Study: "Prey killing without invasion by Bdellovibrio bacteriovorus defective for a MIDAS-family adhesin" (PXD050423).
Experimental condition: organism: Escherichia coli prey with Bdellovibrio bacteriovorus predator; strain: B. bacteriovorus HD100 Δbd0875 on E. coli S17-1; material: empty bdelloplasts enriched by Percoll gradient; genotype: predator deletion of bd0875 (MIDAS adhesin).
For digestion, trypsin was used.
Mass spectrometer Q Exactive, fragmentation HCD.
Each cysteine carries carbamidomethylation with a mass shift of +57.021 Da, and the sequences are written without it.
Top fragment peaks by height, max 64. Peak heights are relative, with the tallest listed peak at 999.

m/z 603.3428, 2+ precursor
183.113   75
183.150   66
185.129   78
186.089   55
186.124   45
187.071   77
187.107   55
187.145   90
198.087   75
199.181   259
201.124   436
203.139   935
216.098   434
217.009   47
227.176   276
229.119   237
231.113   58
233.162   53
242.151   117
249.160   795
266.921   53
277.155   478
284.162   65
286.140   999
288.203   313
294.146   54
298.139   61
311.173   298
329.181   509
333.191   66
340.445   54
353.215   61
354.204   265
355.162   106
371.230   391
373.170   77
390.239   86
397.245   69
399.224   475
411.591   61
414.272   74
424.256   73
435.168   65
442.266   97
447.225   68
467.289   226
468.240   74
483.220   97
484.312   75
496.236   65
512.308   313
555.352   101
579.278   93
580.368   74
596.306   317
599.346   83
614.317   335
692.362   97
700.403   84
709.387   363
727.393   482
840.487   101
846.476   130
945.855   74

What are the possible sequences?
LGDILSQLYLA (very strong, 99%)

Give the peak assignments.
y2 at 203.139, b3 at 286.140, b4 at 399.224, b5 at 512.308, b6 at 599.346, b7 at 727.393, b8 at 840.487, y2-H2O at 185.129, b7-H2O at 709.387, a4 at 371.230, a5 at 484.312, int(LSQ-H2O) at 311.173, int(LSQ) at 329.181, int(LYL) at 390.239, int(ILSQ) at 442.266

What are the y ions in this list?
y2.

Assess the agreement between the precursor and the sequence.
Theory gives m/z 603.3424; the error is then +0.6 ppm.

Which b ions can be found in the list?
b3, b4, b5, b6, b7 and b8.